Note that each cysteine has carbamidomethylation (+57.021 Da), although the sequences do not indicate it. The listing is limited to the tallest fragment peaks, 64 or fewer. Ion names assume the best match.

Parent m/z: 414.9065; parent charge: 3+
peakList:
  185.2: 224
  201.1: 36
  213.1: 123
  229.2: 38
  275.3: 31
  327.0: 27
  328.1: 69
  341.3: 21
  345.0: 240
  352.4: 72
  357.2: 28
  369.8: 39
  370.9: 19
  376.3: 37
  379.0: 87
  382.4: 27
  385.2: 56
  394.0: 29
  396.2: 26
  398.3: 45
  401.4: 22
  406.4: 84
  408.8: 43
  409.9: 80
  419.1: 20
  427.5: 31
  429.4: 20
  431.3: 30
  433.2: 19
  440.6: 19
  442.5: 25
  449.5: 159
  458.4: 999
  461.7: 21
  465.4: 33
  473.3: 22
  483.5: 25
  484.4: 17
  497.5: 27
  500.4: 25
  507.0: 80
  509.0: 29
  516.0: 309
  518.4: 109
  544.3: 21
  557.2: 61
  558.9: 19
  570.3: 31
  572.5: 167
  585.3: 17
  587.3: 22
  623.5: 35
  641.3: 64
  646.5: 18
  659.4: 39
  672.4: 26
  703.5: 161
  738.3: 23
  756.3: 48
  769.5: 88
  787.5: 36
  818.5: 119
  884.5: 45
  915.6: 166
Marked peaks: {"y(2)": 275.3, "y(5)": 518.4, "y(6)": 646.5, "y(7)": 703.5, "y(7) 2+": 352.4, "y(8)": 818.5, "y(8) 2+": 409.9, "y(9)": 915.6, "y(9) 2+": 458.4, "y(10) 2+": 516.0, "y(11) 2+": 572.5, "b(2)": 213.1, "y(3)-NH3": 357.2, "y(5)-H2O": 500.4, "y(9)-H2O 2+": 449.5, "y(10)-H2O 2+": 507.0, "a(2)": 185.2}
Ranked matches:
1) VLDPDGKGSVKK [almost certain, 99%]
Modified residues: none; Monoisotopic mass: 1241.6980 Da; Precursor error: -0.2 ppm; Matched intensity: 61%; Backbone bonds with an ion: 8 of 11; Protein: Myosin regulatory light chain 11 (MYL11, A0A6J0V8L8); Precursor neutral mass: 1241.698 Da; Order not shown by the fragments: G8-V10

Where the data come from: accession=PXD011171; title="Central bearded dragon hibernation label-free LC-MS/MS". Organism: Pogona vitticeps. Digestion enzyme: trypsin. Spectra from Orbitrap Fusion Lumos. Fragment m/z values are accurate only to about 0.5.